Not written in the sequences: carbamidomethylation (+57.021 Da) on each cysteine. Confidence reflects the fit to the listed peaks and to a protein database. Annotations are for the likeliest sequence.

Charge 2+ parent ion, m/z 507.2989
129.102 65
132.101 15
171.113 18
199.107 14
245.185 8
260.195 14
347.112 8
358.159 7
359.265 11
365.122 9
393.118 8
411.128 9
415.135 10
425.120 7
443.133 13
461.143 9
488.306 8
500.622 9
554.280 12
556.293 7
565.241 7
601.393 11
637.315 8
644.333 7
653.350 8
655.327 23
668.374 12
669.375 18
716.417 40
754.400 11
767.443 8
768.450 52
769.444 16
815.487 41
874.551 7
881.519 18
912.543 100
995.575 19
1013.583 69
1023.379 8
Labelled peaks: 912.543: y8; 1013.583: precursor; 815.487: y7; 716.417: y6; 655.327: b6; 171.113: a2; 132.101: y1; 199.107: b2; 260.195: y2; 554.280: internal-PVDLE; 601.393: y5; 754.400: b7; 359.265: y3; 637.315: b6-H2O; 488.306: y4; 653.350: internal-PVDLEV; 358.159: internal-DLE
Proposed sequence: TPVDLEVKL - confident, 99%
PTMs: none; Elemental formula: C46H80N10O15; Monoisotopic mass: 1012.5805 Da; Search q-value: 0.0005; Measured neutral mass: 1012.583 Da

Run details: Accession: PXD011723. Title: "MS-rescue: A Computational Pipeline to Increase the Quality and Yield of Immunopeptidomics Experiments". The sample is from Homo sapiens. The workflow contained no protease digestion step. Source instrument: Orbitrap Fusion Lumos.